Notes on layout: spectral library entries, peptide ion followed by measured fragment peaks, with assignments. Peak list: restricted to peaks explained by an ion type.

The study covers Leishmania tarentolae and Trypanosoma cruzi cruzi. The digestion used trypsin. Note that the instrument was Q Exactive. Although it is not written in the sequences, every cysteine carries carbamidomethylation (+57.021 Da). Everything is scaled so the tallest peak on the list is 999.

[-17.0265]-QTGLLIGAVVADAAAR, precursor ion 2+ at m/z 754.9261
1126.660; 69 "y12"
1013.572; 381 "y11"
900.487; 999 "y10"
843.464; 95 "y9"
772.427; 151 "y8"
737.421; 26 "b8"
673.360; 187 "y7"
666.383; 71 "b7"
609.358; 64 "b6"
574.292; 98 "y6"
503.254; 48 "y5"
496.275; 365 "b5"
468.281; 123 "a5"
388.227; 151 "y4"
383.191; 699 "b4"
357.175; 24 "int VADA"
355.196; 463 "a4"
284.194; 21 "int GLL"
246.154; 31 "y2"
175.118; 51 "y1"
171.112; 32 "int GL"
143.117; 52 "int GL-CO"
Confidence: 99%

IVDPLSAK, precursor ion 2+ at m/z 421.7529
729.413; 38 "y7"
630.346; 125 "y6"
515.319; 238 "y5"
497.307; 14 "y5-H2O"
418.266; 16 "y4"
413.206; 21 "int DPLS"
369.214; 16 "int PLSA"
328.186; 16 "b3"
326.170; 20 "int DPL"
305.182; 99 "y3"
298.176; 26 "int PLS"
218.149; 17 "y2"
213.160; 81 "b2"
211.144; 18 "int PL"
185.165; 411 "a2"
183.149; 11 "int PL-CO"
147.113; 17 "y1"
129.102; 22 "y1-H2O"
86.097; 999 "imm(L/I)"
72.081; 122 "imm(V)"
70.066; 36 "imm(P)"
Confidence: 99%

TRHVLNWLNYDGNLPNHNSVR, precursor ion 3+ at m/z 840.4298
1413.693; 204 "b11 M+1"
1412.701; 189 "b11"
1222.593; 215 "y11"
1107.569; 233 "y10"
1020.568; 273 "b8"
823.415; 999 "y7"
721.409; 230 "b6"
607.369; 182 "b5"
494.281; 215 "b4"
468.758; 141 "y8^2+"
454.245; 179 "b7^2+"
412.210; 357 "y7^2+"
175.118; 134 "y1"
Confidence: 99%

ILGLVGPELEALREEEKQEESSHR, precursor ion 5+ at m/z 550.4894
1050.007; 102 "y17^2+"
1041.501; 77 "y17-NH3^2+"
1041.000; 52 "y17-H2O^2+"
985.487; 268 "y16^2+"
928.937; 258 "y15^2+"
919.939; 57 "y15-H2O^2+"
872.383; 170 "y7"
864.426; 146 "y14^2+"
855.366; 61 "y7-NH3"
828.896; 59 "y13^2+"
784.720; 72 "y20^3+"
752.031; 999 "y19^3+ M+1"
751.695; 568 "y19^3+"
744.326; 240 "y6"
733.023; 537 "y18^3+ M+1"
732.685; 283 "y18^3+"
726.318; 40 "y6-H2O"
700.673; 332 "y17^3+ M+1"
700.341; 139 "y17^3+"
657.656; 355 "y16^3+ M+1"
657.324; 263 "y16^3+"
619.628; 211 "y15^3+"
615.281; 159 "y5"
576.948; 116 "y14^3+ M+1"
576.612; 74 "y14^3+"
565.264; 64 "y9^2+"
556.260; 47 "y9-H2O^2+"
553.370; 73 "b6"
552.934; 70 "y13^3+"
525.379; 54 "a6"
515.242; 54 "y12^3+"
500.743; 51 "y8^2+"
486.240; 165 "y4"
436.697; 71 "y7^2+"
428.185; 85 "y7-NH3^2+"
397.281; 86 "b4"
383.265; 80 "int LGLV"
369.285; 80 "a4"
327.200; 41 "int GLVG"
312.177; 40 "y2"
284.196; 295 "b3"
284.124; 213 "int GPE"
270.181; 104 "int GLV"
243.135; 43 "int EL"
227.175; 201 "b2"
227.103; 155 "int PE"
215.139; 69 "int EL-CO"
199.180; 426 "a2"
199.107; 82 "int PE-CO"
Confidence: 99%